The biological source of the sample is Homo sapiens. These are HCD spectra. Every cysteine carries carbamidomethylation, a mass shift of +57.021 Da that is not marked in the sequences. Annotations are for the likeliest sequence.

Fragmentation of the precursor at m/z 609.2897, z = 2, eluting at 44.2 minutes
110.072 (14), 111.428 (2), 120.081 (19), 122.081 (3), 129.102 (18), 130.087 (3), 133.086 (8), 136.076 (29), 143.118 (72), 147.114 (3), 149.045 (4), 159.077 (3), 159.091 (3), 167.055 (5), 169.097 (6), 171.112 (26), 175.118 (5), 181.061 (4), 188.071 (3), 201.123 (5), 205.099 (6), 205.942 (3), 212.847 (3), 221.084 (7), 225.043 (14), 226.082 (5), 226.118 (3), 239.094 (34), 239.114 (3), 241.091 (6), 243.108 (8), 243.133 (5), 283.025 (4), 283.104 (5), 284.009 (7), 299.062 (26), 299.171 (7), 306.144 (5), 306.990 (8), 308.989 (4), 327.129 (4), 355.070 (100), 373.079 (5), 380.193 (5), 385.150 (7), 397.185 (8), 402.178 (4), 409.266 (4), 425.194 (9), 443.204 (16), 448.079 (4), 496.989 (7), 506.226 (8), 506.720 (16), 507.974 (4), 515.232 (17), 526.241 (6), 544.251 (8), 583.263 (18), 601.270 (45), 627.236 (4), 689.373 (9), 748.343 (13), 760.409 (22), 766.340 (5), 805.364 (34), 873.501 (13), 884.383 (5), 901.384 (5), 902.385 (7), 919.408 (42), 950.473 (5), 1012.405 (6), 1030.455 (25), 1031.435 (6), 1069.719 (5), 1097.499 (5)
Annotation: 205.099 = y1 | 306.144 = y2 | 443.204 = y3 | 544.251 = y4 | 601.270 = y5 | 748.343 = y6 | 805.364 = y7 | 919.408 = y8 | 171.112 = b2 | 299.171 = b3 | 425.194 = y3-H2O | 526.241 = y4-H2O | 583.263 = y5-H2O | 901.384 = y8-H2O | 902.385 = y8-NH3 | 515.232 = y9-H2O++ | 143.118 = a2 | 159.077 = int. GT | 239.114 = int. TH | 243.108 = int. QN | 397.185 = int. GTHT | 110.072 = Imm-H | 120.081 = Imm-F | 159.091 = Imm-W
Best match: GIQNGFGTHTW
ID confidence: very strong
Modifications: none; Precursor mass error: +1.9 ppm; Measured neutral mass: 1216.565 Da; Order taken from the database: G1-I2